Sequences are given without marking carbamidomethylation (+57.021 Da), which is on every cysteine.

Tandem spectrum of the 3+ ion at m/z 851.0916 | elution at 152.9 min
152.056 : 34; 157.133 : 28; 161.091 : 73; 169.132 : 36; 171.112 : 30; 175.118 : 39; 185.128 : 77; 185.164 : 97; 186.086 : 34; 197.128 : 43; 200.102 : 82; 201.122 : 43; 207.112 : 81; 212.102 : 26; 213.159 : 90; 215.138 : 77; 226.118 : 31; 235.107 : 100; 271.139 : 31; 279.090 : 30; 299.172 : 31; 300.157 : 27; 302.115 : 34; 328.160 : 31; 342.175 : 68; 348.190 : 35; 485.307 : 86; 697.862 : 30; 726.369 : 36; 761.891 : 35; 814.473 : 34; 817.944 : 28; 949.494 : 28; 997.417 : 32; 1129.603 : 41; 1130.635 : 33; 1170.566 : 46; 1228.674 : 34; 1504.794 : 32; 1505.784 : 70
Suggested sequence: STMASENGAVVFEVSIDSNKPQIK
Confidence in the match: low, 60%
Observed mass: 2550.253 Da
Peak labels: y_4 485.307 | a_2 161.091 | y_10 1129.603 | b_3-18 302.115 | y_11 1228.674 | y_7 814.473 | y_13 1504.794

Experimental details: The study's record names Alteromonas macleodii and Ruegeria pomeroyi DSS-3. Conditions of this sample: strain: DSS-3; material: cells; medium: glucose + acetate. Proteins were subjected to digestion with trypsin. Measurements were performed with Orbitrap Fusion as the instrument.